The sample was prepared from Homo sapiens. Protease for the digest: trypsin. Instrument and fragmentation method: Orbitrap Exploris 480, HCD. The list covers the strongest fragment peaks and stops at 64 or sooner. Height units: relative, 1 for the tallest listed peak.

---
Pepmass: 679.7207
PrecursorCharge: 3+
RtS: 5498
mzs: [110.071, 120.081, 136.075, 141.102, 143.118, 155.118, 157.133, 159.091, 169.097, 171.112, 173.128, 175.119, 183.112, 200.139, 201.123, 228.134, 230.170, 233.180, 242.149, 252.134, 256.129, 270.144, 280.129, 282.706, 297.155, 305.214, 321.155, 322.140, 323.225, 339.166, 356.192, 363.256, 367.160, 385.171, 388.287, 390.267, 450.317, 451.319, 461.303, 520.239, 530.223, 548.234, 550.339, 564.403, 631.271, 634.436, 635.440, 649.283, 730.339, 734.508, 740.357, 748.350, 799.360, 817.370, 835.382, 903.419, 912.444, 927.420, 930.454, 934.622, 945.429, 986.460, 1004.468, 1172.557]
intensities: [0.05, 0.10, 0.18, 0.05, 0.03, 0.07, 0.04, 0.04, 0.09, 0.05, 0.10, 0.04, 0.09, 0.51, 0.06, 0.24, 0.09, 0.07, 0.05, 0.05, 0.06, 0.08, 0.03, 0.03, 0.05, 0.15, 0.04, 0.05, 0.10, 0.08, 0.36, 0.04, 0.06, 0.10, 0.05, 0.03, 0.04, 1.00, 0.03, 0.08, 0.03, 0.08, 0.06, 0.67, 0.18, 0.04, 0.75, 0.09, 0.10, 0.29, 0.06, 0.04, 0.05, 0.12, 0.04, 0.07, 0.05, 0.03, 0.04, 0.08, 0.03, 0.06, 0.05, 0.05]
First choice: NLQPASEYTVSLVAIK[TMTpro] [99%]
Modified residues: a TMTpro tag on K16 | Elemental formula: C86[13C]7H154N20[15N]2O28 | Error: -3.7 ppm | Explained intensity: 74% | Protein: Fibronectin (FN1, P02751) | Residues whose order the peaks leave open: N1-L2, P4-E7, S11-L12
Assigned peaks: {"136.075": "imm(Y)", "141.102": "int(PA-CO)", "143.118": "int(VA-CO)", "169.097": "int(PA)", "171.112": "int(VA)", "173.128": "int(TV-CO)", "183.112": "int(TV-H2O)", "200.139": "a2", "201.123": "int(TV)", "228.134": "b2", "242.149": "int(LQ)", "256.129": "int(PAS)", "282.706": "y2++", "297.155": "int(QPA)", "305.214": "intact tag", "339.166": "b3-NH3", "356.192": "b3", "385.171": "int(PASE)", "451.319": "y1", "548.234": "int(PASEY)", "564.403": "y2", "635.440": "y3", "649.283": "int(PASEYT)", "734.508": "y4", "740.357": "b7", "903.419": "b8", "934.622": "y6", "986.460": "b9-H2O", "1004.468": "b9", "1172.557": "b11-H2O"}